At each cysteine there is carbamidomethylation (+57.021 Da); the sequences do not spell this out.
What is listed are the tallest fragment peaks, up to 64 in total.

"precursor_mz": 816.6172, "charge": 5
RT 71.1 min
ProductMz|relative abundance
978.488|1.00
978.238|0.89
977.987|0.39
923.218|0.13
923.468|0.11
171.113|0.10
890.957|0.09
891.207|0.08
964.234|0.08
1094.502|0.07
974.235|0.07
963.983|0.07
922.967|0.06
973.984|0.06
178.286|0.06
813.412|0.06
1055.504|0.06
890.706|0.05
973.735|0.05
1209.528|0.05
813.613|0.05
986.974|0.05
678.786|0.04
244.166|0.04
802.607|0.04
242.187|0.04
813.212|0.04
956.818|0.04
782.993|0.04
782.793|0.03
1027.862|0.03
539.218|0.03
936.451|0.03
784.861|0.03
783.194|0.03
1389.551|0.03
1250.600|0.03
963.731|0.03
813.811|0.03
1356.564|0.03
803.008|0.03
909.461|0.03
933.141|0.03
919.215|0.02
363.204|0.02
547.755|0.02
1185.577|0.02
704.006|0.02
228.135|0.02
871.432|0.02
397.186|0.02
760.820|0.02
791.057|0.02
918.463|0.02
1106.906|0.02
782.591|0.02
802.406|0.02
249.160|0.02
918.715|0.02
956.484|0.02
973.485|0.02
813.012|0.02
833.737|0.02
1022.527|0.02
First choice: AVGYEGNAHVTIAALIEFIHTATLLHDDVVDESDMRR
Confidence: high, 90%
PTMs: none
Elemental formula: C178H280N50O58S
Calculated mass: 4078.0218 Da
Share of listed intensity explained: 18%
Protein: Octaprenyl diphosphate synthase (ispB, P0AD57)
Species: Escherichia coli
Measured neutral mass: 4078.050 Da
Marked peaks:
171.11	b2
228.14	b3
397.19	y6^2+
704.01	y18^3+
782.59	y35^5+
782.79	y35^5+ iso1
782.99	y35^5+ iso2
783.19	y35^5+ iso3
784.86	y13-H2O^2+
802.41	y36^5+
802.61	y36^5+ iso1
813.01	p-H2O^5+
813.21	p-NH3^5+
813.41	p-NH3^5+ iso1
813.61	p-NH3^5+ iso2
813.81	p-NH3^5+ iso3
833.74	y21^3+
871.43	y22^3+
936.45	y16^2+
956.48	y25^3+
956.82	y25^3+ iso1
986.97	y17^2+
1027.86	y27^3+
1055.50	y18^2+
1185.58	y20^2+

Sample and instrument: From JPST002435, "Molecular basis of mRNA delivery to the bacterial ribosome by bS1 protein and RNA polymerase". The biological material was derived from Escherichia coli. The sample: fraction: peptide SEC fraction 5. Protease: trypsin. The measurements used Orbitrap Fusion Lumos as the mass spectrometer and HCD for fragmentation.